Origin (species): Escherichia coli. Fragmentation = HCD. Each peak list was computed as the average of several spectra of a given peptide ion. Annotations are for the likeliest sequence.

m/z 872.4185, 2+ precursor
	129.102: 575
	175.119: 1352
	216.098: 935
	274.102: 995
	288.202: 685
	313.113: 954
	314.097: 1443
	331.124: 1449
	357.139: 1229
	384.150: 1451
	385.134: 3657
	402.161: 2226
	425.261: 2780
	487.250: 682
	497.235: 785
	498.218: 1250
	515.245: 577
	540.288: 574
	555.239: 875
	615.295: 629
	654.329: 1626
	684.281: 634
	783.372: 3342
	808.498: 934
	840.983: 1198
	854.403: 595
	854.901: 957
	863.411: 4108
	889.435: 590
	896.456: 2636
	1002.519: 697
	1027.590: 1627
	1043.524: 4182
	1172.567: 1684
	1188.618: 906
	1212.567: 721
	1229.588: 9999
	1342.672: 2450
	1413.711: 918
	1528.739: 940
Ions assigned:
1229.588	y10
1043.524	y8
863.411	precursor-H2O++
385.134	b4-NH3
783.372	y6
425.261	y3
896.456	y7
1342.672	y11
402.161	b4
1172.567	y9
654.329	y5
384.150	b4-H2O
331.124	b3
314.097	b3-NH3
175.119	y1
498.218	b5-NH3
274.102	SDA internal
313.113	b3-H2O
1528.739	y13
216.098	b2
1413.711	y12
555.239	b6-NH3
497.235	b5-H2O
1212.567	y10-NH3
288.202	y2
487.250	a5
684.281	b7-NH3
615.295	y10++
515.245	b5
540.288	y4
ID: QSDALGEFIENDHLR (0.99)
Modifications: none
Molecular formula: C74H114N22O27
Protein: Gamma-glutamylputrescine synthetase PuuA (puuA, P78061)
Location: 420-434
Taxon: Escherichia coli